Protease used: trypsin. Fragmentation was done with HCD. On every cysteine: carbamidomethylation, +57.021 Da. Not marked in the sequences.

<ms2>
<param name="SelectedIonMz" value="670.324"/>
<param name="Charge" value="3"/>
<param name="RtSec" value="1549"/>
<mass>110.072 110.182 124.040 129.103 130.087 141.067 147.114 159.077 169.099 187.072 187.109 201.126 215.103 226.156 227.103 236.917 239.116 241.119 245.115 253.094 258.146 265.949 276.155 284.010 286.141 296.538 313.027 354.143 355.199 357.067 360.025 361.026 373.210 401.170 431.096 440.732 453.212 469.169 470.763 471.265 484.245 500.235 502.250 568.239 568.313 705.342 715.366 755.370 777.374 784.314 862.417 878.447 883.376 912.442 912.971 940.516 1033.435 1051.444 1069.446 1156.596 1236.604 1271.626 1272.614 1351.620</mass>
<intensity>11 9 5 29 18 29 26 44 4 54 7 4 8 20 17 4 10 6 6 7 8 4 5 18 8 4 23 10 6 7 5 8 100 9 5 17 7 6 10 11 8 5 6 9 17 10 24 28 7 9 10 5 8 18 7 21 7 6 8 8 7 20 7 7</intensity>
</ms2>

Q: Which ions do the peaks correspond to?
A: 110.072 is imm(H); 129.103 is y1-H2O; 130.087 is y1-NH3; 147.114 is y1; 159.077 is a2; 187.072 is b2; 187.109 is y3++; 201.126 is int. VT; 215.103 is int. VD; 226.156 is int. PK; 227.103 is int. EP; 239.116 is int. TH; 253.094 is int. HD; 258.146 is a3; 276.155 is y2; 286.141 is b3; 354.143 is int. THD; 355.199 is y3-H2O; 373.210 is y3; 401.170 is b4; 453.212 is int. DVTH; 469.169 is int. HDSE; 470.763 is y8++; 471.265 is y8++ iso1; 484.245 is y4-H2O; 500.235 is b5; 502.250 is y4; 568.313 is int. PKNVE; 715.366 is y6; 755.370 is y13++; 862.417 is y15++; 940.516 is y8; 1051.444 is b10-H2O; 1069.446 is b10; 1156.596 is y10; 1271.626 is y11

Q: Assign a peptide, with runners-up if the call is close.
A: GEVDVTHDSEPKNVEPEK
Certainty: 99%
Other contenders: nothing close

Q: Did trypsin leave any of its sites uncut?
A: Count: 1. Location: after K12.

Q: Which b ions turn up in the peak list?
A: b2, b3, b4, b5 and b10.

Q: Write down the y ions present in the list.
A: y1, y2, y3, y4, y6, y8, y10, y11, y13 and y15.